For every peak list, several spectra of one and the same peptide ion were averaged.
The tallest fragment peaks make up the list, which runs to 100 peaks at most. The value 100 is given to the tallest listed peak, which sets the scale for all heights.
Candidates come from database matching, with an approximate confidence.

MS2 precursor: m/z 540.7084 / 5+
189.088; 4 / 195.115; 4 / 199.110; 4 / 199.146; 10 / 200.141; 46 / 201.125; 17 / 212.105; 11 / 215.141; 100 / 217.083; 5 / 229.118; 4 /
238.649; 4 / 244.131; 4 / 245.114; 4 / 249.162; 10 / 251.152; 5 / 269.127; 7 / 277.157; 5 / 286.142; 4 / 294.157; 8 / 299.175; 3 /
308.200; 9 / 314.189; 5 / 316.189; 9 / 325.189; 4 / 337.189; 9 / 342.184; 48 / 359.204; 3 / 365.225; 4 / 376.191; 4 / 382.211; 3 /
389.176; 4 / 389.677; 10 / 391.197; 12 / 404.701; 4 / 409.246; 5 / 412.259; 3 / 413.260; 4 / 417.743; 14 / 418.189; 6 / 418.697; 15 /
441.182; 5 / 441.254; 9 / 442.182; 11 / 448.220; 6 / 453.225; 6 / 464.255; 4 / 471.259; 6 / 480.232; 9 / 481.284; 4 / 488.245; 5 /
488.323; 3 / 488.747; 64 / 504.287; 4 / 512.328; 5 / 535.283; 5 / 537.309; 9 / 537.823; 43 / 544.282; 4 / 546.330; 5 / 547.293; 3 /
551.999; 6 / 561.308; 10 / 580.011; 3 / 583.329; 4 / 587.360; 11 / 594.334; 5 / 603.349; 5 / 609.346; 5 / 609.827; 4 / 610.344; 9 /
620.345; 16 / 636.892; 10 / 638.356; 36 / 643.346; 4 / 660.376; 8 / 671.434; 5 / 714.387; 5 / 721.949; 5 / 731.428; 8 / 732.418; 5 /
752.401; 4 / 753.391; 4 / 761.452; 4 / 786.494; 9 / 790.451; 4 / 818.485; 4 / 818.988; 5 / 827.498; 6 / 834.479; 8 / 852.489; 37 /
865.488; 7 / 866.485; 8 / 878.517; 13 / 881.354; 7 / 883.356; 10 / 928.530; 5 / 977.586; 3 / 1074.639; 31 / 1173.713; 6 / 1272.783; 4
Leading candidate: YINIGVAVDTPNGLVVPVFKDVNKK, 0.99
Modified residues: none
Elemental formula: C125H203N31O35
Calculated mass: 2698.5058 Da
Cleavages seen: 14 of 24
Source protein: Dihydrolipoyllysine-residue acetyltransferase component of pyruvate dehydrogenase complex (aceF, P06959)
Location: 493-517
Protein's organism: Escherichia coli
Order taken from the database: Y1-I2, A7-T10, P11-N12, G13-L14, F19-K20, V22-K25
Fragment matches: 488.323 (y4), 603.349 (y5), 878.517 (y7), 977.586 (y8), 1074.639 (y9), 537.823 (y9^2), 1173.713 (y10), 587.360 (y10^2), 1272.783 (y11), 636.892 (y11^2), 721.949 (y13^2), 827.498 (y15^2), 551.999 (y15^3), 277.157 (b2), 391.197 (b3), 504.287 (b4), 561.308 (b5), 660.376 (b6), 818.485 (y15-18^2), 818.988 (y15-17^2), 544.282 (b5-17), 643.346 (b6-17), 714.387 (b7-17), 249.162 (a2), 537.309 (prec-17^5), 269.127 (int. PNG), 286.142 (int. AVD), 382.211 (int. PNGL), 481.284 (int. PNGLV)

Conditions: Sample organism: Escherichia coli. These are HCD spectra.